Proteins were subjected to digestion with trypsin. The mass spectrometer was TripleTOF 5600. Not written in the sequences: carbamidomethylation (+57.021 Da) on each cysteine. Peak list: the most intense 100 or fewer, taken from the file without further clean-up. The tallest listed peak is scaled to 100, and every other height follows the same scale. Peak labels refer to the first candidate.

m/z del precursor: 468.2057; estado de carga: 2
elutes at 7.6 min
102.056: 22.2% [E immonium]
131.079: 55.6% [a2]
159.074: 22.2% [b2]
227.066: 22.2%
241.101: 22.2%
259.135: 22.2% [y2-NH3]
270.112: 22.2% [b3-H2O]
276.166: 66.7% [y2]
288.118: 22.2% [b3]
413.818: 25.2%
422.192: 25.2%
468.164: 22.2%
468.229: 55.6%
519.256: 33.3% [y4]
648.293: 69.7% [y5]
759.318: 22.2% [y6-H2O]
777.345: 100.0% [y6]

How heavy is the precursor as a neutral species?
It is 934.397 Da, since (m/z − 1.00728) × 2 gives that value.

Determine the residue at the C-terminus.
R = arginine.

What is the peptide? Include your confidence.
1) SAEEQDTR	99%

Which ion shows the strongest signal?
The signal at m/z 777.345 is annotated y6: the last 6 residues (EEQDTR), charge 1+.